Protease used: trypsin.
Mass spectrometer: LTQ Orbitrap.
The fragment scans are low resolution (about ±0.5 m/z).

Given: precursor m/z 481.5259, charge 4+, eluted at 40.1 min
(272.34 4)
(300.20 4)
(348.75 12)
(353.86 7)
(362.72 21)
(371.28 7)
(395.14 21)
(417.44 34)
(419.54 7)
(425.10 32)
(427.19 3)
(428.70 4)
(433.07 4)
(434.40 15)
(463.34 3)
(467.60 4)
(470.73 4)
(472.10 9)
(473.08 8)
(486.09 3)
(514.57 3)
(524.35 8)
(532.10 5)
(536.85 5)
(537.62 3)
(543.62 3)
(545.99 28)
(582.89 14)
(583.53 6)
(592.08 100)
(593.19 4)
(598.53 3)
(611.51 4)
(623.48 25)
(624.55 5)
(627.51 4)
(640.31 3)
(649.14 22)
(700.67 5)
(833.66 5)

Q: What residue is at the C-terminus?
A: Arginine (R)

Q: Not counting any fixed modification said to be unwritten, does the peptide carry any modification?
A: Yes, the following: a heavy SILAC label on K1 and a heavy SILAC label on R16.

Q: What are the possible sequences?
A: K[Label:13C(6)]HLEINPDHPIVETLR[Label:13C(6)]
How sure: secure
Alternative assignments: none in contention

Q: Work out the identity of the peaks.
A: y10^2+ = 592.08; y7^2+ = 417.44; b9^2+ = 545.99; y5 = 623.48; y11^2+ = 649.14; y3 or y10^3+ = 395.14; b11^3+ = 434.40; y10-H2O^2+ = 582.89; y4 = 524.35; y7 = 833.66; y5 isotope = 624.55; b12^2+ = 700.67; b2 = 272.34; b5 = 627.51; y9^2+ = 543.62; y8^2+ = 486.09

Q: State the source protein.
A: Heat shock protein HSP 90-beta (Hsp90ab1, P11499), residues 624 to 639.

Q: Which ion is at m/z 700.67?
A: The ion b12^2+ gives the peak at m/z 700.67; it corresponds to the first 12 residues (KHLEINPDHPIV), charge 2+.